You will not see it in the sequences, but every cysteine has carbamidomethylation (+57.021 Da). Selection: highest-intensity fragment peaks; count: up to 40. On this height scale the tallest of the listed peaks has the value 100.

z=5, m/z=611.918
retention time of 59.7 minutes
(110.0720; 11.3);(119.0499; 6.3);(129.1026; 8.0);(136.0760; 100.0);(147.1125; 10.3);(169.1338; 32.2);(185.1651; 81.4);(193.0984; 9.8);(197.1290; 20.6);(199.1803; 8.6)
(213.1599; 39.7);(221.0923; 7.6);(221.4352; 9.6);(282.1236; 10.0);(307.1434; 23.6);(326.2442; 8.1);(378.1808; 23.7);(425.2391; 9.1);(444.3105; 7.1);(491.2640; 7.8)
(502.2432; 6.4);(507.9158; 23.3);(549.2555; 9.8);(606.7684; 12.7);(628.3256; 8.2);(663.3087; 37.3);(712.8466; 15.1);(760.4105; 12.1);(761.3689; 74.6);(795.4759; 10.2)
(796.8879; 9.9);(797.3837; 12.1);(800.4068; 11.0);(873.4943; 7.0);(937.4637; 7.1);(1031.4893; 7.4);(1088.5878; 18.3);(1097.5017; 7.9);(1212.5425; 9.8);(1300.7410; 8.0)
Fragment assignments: {"y1 +K": 147.1125, "y2 +C": 307.1434, "y3 +A": 378.1808, "y4 +I": 491.2640, "y5 +H": 628.3256, "y7 +TA": 800.4068, "y8 +H": 937.4637, "y9 +C": 1097.5017, "y9++": 549.2555, "y10 +D": 1212.5425, "y10++": 606.7684, "y11++ +L": 663.3087, "y12++ +V": 712.8466, "y13++ +P": 761.3689, "y13+++": 507.9158, "y14++ +A": 796.8879, "b2 +VI": 213.1599, "b3 +I": 326.2442, "b13": 1300.7410, "y1-H2O": 129.1026, "a2": 185.1651, "int. PV-CO": 169.1338, "int. GY-CO": 193.0984, "int. PV": 197.1290, "int. GY": 221.0923, "int. PVLD": 425.2391, "Imm-H": 110.0720, "Imm-Y": 136.0760, "y14++ isotope": 797.3837}
Proposed sequence: VIILNHPGQISAGYAPVLDCHTAHIACK
Chance of being right: 0.99
Mods: only the fixed ones | Formula: C135H215N39O38S2 | Intensity explained: 86% | Backbone bonds with an ion: 16 of 27 | From protein: Elongation factor 1-alpha 1 (EEF1A1, P68104) | Protein positions: 344-371 | Organism: Homo sapiens

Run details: The sample material stems from Homo sapiens. The experiment used HCD for fragmentation.